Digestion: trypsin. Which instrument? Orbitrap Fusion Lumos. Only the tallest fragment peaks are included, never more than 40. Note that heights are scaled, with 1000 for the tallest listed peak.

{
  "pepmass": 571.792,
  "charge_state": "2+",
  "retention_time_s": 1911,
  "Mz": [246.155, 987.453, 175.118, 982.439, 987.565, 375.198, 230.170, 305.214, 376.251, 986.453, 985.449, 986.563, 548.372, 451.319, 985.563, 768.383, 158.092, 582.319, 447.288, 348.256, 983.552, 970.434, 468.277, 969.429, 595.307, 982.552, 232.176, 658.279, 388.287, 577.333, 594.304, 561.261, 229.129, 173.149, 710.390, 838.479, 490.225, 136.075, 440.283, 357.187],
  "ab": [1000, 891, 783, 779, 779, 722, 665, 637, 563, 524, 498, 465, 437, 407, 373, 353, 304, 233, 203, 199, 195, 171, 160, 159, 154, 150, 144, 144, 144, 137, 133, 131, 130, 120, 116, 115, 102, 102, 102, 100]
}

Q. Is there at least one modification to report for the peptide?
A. Yes, it bears a TMTpro tag on the N-terminus.

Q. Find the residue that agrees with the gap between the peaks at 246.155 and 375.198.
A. The peaks are 129.043 apart, matching glutamate (E) with residue mass 129.043.

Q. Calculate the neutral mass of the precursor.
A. (m/z − 1.00728) × 2 = 1141.569 Da.

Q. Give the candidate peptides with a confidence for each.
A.
  [+304.2071]-YNADEAR (99%)

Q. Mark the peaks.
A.
- 175.118: y1
- 246.155: y2
- 375.198: y3
- 490.225: y4
- 561.261: y5
- 468.277: b1
- 582.319: b2
- 768.383: b4
- 158.092: y1-NH3
- 229.129: y2-NH3
- 357.187: y3-H2O
- 658.279: y6-NH3
- 440.283: a1
- 136.075: immonium Y
- 305.214: intact tag

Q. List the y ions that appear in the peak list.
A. y1, y2, y3, y4 and y5.